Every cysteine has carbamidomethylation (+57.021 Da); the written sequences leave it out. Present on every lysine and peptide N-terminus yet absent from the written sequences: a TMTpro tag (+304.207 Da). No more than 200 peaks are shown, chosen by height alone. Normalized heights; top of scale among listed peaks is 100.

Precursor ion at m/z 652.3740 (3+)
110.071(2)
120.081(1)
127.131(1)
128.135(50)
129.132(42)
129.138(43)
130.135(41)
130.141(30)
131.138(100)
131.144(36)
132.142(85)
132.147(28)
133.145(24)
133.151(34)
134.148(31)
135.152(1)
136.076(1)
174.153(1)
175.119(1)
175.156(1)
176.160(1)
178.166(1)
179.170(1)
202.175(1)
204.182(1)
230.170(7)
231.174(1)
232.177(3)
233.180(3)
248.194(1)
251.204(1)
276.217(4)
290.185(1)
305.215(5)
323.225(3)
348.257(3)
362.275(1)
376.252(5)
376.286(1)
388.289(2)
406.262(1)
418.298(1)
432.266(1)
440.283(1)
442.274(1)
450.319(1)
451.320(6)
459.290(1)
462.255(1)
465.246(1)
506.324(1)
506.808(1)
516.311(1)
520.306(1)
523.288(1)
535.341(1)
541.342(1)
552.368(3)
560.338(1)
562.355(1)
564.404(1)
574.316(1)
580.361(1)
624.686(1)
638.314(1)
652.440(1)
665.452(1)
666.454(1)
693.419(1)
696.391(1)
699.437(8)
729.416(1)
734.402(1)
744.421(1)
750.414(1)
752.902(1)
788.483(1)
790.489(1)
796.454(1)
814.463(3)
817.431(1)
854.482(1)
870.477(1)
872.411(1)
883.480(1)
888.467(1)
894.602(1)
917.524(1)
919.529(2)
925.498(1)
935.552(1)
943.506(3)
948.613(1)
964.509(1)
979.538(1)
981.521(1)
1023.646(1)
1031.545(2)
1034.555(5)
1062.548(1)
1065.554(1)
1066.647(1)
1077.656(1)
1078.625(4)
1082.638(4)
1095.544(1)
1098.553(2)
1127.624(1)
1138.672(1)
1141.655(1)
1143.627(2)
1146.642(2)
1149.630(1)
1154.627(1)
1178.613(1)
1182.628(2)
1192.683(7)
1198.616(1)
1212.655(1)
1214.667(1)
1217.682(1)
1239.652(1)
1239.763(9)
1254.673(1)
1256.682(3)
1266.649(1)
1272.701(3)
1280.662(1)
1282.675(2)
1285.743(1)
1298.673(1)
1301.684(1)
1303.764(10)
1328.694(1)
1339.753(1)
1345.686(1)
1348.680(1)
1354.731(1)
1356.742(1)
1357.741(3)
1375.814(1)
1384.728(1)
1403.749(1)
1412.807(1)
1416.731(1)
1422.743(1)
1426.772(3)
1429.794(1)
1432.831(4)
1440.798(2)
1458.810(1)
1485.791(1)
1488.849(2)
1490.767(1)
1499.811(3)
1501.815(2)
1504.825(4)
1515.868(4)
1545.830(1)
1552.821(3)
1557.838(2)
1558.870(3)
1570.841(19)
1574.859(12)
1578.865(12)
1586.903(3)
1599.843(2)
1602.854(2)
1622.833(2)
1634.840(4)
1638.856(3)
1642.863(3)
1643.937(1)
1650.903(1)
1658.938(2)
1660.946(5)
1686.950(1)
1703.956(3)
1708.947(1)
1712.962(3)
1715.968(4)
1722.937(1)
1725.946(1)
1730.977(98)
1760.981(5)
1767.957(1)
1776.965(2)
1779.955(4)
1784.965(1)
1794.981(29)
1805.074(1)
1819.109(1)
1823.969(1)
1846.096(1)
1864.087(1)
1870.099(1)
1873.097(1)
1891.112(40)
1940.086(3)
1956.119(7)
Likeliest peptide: AM(ox)GKEDFTK
Reliability: 0.90
Runners-up: none in contention
Modifications: oxidation on M2; Molecular formula: C68[13C]21H146N14[15N]6O25S; Precursor mass error: -0.7 ppm; Protein match: Dihydropyrimidinase-related protein 5 (Dpysl5, Q9JHU0); Protein positions: 335-343; Protein's organism: Rattus norvegicus; Stretches of unproven order: none
Assignments:
120.081,imm(F)
127.131,reporter
128.135,reporter
129.132,reporter
129.138,reporter
130.135,reporter
130.141,reporter
131.138,reporter
131.144,reporter
132.142,reporter
132.147,reporter
133.145,reporter
133.151,reporter
134.148,reporter
135.152,reporter
305.215,tag ion
348.257,a1
376.252,b1
451.320,y1
459.290,b2-CH4SO
506.808,b4(2+)
516.311,b3-CH4SO
523.288,b2
535.341,y2-NH3
552.368,y2
699.437,y3
752.902,b8(2+)
796.454,y4-H2O
814.463,y4
925.498,y5-H2O
943.506,y5
948.613,b4-CH4SO
1077.656,b5-CH4SO
1141.655,b5
1192.683,b6-CH4SO
1239.652,b6-NH3
1256.682,b6
1339.753,b7-CH4SO
1375.814,y6
1403.749,b7
1432.831,y7
1440.798,b8-CH4SO
1515.868,y8-CH4SO

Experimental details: Source species: Rattus norvegicus. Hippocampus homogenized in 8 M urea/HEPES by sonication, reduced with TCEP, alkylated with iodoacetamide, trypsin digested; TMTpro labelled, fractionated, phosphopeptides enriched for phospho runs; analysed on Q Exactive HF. Sample details: material: hippocampus; time: aged (70 weeks old at start); tmt mix: ethanol gavage and water gavage rats; fraction: 6. Proteolysis: trypsin. Recorded on Q Exactive HF.